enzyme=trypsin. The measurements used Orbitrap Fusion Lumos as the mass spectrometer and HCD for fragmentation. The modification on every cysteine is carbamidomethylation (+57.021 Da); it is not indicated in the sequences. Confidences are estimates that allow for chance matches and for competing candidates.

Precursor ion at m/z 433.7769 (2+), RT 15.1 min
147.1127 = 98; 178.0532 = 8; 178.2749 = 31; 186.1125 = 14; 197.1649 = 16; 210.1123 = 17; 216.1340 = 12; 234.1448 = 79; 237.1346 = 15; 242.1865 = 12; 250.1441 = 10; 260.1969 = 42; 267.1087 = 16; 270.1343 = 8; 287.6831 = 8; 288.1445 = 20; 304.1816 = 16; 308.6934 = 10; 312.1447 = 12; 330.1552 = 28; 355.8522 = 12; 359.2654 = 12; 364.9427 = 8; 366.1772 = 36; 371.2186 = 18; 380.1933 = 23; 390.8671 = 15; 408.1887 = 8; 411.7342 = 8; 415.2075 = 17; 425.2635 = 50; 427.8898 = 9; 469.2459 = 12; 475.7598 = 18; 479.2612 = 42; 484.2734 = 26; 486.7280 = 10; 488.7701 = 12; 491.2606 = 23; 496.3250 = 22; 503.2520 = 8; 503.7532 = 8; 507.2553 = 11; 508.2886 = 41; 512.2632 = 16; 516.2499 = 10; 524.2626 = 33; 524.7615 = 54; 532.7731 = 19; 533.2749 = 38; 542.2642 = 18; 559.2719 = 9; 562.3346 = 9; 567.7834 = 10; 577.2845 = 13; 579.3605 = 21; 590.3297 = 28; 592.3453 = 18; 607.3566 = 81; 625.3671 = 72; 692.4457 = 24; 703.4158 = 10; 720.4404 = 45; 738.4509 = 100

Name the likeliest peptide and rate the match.
KLEHVIK
Estimated confidence: 99%
Alternatives: none close

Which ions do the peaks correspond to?
147.1127: y1
237.1346: HV internal
242.1865: b2
260.1969: y2
267.1087: EH internal
304.1816: b5²⁺
359.2654: y3
366.1772: EHV internal
380.1933: LEH internal
425.2635: parent-NH3²⁺
479.2612: LEHV internal
491.2606: b4-NH3
496.3250: y4
508.2886: b4
579.3605: a5
590.3297: b5-NH3
607.3566: b5
625.3671: y5
692.4457: a6
703.4158: b6-NH3
720.4404: b6
738.4509: y6

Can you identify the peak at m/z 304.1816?
The identity of the m/z 304.1816 peak is b5²⁺: the first 5 residues (KLEHV), charge 2+.